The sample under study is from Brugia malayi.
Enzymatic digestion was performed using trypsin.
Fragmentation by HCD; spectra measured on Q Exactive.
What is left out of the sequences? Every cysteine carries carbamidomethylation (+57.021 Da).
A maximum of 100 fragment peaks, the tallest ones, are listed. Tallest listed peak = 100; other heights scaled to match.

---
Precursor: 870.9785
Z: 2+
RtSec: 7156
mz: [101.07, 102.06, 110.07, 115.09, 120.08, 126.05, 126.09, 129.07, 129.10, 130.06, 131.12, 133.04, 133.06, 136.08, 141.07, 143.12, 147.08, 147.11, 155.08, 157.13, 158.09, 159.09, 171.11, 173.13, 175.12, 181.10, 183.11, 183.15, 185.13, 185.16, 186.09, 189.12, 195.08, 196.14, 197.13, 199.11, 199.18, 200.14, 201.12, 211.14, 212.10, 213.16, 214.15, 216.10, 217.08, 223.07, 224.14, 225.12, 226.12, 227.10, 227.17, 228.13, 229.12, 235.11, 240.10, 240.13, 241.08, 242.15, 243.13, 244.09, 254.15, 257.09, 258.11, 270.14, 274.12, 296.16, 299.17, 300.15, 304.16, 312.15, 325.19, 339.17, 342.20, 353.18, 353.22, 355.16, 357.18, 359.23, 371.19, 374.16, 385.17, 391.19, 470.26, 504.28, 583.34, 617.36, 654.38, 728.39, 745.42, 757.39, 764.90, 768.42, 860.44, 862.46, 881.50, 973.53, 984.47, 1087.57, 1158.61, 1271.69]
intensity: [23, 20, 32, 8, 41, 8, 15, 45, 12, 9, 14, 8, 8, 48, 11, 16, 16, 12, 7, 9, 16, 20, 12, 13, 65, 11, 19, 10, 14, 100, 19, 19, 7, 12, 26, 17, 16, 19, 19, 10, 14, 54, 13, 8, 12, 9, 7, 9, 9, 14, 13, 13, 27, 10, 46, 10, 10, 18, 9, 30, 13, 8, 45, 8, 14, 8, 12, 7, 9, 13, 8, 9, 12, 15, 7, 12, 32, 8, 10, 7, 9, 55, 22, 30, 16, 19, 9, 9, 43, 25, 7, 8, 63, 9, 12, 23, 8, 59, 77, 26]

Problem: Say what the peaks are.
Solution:
- y1+ +R, 175.12
- y2+ +E, 304.16
- y3+ +S, 391.19
- y4+ +L, 504.28
- y5+ +L, 617.36
- y6+ +Q, 745.42
- y7+ +D, 860.44
- y8+ +I, 973.53
- y9+ +N, 1087.57
- y10+ +A, 1158.61
- y11+ +L, 1271.69
- y13++ +EQ, 764.90
- b2+ +LV, 213.16
- b3+ +E, 342.20
- b4+ +Q, 470.26
- b5+ +L, 583.34
- b6+ +A, 654.38
- b7+ +N, 768.42
- b8+ +I, 881.50
- y1-NH3+, 158.09
- y3-NH3+, 374.16
- y6-NH3+, 728.39
- a2+, 185.16
- parent-NH3++, 862.46
- LAN internal, 299.17
- VEQ-H2O internal, 339.17
- EQL-H2O internal, 353.18
- VEQ internal, 357.18
- EQL internal, 371.19
- imm. Q, 101.07
- imm. E, 102.06

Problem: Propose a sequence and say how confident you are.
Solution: LVEQLANIDQLLSER, probability 99%